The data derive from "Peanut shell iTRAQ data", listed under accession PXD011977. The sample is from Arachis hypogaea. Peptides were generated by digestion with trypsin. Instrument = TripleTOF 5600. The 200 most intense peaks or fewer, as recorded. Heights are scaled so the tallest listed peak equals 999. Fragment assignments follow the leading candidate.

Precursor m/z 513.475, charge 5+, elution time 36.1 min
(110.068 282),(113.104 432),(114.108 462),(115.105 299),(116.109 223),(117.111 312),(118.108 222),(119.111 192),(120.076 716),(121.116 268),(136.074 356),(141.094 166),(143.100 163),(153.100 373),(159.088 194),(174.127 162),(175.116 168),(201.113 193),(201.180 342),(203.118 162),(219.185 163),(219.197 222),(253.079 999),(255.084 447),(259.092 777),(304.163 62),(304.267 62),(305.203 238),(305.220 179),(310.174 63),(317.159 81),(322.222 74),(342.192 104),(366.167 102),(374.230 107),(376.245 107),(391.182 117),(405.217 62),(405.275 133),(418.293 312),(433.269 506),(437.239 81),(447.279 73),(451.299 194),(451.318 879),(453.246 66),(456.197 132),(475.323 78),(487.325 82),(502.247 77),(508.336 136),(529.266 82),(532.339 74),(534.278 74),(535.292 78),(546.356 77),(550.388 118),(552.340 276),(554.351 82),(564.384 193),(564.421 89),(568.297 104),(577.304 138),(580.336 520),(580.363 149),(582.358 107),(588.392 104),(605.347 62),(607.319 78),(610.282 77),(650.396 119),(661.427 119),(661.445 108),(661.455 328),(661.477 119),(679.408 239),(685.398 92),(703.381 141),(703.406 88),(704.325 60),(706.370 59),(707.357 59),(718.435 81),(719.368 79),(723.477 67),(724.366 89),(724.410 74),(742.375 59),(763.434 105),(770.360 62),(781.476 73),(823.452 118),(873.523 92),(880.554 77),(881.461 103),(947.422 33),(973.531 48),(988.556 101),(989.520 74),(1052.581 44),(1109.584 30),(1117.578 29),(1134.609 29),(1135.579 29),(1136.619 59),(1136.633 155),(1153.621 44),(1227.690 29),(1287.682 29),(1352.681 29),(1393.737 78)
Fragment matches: y1 +K[iTRAQ8plex] 451.318; y3 +DH 703.406; y5 +GI 873.523; y6 +N[Deamidated] 988.556; y7²⁺ +F 568.297; y9²⁺ +YI 706.370; b1 +[iTRAQ8plex]-Q 433.269; b2 +F 580.336; b3 +V 679.408; y3-H2O 685.398; y7-H2O 1117.578; y9-H2O 1393.737; b8-H2O 1134.609; b8-NH3 1135.579; a1 405.275; a2 552.340; imm H 110.068; imm Y 136.074; reporter 113.104; reporter 114.108; reporter 115.105; reporter 116.109; reporter 117.111; reporter 118.108; reporter 119.111; reporter 121.116
Proposed peptide: [iTRAQ8plex]-QFVPMSGTYIFN[Deamidated]GIDHK[iTRAQ8plex] (moderate)